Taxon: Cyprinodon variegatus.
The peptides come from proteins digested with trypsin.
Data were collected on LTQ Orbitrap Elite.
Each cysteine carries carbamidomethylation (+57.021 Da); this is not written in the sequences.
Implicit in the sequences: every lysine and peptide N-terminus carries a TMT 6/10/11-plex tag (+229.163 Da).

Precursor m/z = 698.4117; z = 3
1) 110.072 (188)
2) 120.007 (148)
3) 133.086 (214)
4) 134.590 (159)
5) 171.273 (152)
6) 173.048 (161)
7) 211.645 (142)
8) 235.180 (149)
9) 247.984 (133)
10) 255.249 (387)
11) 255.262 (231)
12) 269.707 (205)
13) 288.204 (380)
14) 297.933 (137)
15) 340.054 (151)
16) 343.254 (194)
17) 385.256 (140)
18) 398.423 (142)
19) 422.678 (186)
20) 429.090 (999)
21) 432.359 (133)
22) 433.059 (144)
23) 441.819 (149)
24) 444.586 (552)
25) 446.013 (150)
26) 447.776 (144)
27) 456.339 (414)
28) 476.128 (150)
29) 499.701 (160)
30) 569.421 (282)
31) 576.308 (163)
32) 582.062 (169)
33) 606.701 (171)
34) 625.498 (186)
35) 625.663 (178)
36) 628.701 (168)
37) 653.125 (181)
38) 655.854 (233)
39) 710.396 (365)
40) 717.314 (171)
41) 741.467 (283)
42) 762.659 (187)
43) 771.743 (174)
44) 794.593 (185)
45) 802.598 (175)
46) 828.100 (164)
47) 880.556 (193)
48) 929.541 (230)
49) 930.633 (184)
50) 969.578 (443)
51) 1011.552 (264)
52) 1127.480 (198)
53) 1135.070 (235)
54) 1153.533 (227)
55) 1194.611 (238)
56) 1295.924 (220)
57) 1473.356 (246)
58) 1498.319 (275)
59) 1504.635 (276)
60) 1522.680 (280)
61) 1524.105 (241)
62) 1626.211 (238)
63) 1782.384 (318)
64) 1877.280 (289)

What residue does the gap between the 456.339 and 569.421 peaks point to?
Between the peaks lies a gap of 113.082, matching leucine or isoleucine (L/I), for which the residue mass is 113.084.

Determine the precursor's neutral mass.
The m/z less the proton mass (1.00728), all multiplied by 3, is 2092.213 Da.

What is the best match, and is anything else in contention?
ILIDGLDISTIGLHDLR
How sure: secure, 99%

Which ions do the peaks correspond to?
969.578,b7
456.339,b2
288.204,y2
710.396,y6
741.467,b5
569.421,b3
1011.552,y9
343.254,b1
110.072,H immonium

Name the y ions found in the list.
y2, y6 and y9.

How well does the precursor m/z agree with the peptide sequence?
With a calculated m/z of 698.4104, the error comes to +1.8 ppm.

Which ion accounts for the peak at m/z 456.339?
m/z 456.339 is identified as b2, representing the first 2 residues (IL), charge 1+.